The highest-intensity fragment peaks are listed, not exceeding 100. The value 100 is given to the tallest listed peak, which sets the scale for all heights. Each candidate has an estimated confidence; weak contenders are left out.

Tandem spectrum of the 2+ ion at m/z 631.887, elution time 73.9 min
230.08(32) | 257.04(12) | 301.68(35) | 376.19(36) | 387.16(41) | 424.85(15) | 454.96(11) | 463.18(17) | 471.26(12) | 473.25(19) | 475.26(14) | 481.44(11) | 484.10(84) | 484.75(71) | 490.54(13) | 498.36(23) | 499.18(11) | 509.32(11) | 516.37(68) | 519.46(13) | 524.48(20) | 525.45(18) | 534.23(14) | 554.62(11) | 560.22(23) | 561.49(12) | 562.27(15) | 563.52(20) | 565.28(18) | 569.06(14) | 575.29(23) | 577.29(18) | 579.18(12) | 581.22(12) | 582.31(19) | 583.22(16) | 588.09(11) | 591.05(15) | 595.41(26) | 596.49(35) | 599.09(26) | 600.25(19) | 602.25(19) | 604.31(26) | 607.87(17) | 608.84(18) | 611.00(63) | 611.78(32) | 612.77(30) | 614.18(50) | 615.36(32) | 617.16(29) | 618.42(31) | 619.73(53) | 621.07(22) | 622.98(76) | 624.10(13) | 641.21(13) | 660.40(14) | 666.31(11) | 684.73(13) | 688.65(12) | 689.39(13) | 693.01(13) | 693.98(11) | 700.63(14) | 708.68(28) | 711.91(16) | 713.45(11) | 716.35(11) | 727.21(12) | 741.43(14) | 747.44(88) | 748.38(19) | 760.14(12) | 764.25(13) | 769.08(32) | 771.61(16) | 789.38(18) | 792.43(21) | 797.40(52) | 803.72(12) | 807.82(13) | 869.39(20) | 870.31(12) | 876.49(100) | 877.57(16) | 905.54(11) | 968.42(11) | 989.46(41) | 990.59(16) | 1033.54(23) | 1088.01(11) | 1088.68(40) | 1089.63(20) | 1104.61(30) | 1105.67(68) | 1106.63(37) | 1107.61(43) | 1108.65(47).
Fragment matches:
y3 387.16
b2 471.26
y4 516.37
b3 618.42
p-H2O++ 622.98
b4 747.44
b4 iso1 748.38
y6 792.43
b5 876.49
b5 iso1 877.57
y7 905.54
b6 989.46
b6 iso1 990.59
b7 1088.68
b7 iso1 1089.63
Peptide call: K[TMT6plex]LFEELVR
Posterior probability: 90%
PTMs: a TMT 6/10/11-plex tag on K1
Chemical formula: C56[13C]4H100N13[15N]O15
Intensity explained: 24%
Backbone bonds with an ion: 7 of 7
Protein match: Isoform M1 of Pyruvate kinase PKM (PKM, P14618-2)
Organism: Homo sapiens
Neutral mass: 1261.759 Da

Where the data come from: The sample comes from Homo sapiens. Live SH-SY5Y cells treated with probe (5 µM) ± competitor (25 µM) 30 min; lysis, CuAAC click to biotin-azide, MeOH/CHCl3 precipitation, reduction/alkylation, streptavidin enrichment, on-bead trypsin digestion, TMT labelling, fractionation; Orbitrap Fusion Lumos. The sample: strain: SH-SY5Y; material: cell lysate; extract: streptavidin enrichment of probe-labelled proteins. The digest was prepared with trypsin. Acquired on Orbitrap Fusion Lumos with CID. Fragment tolerance: 0.5 m/z.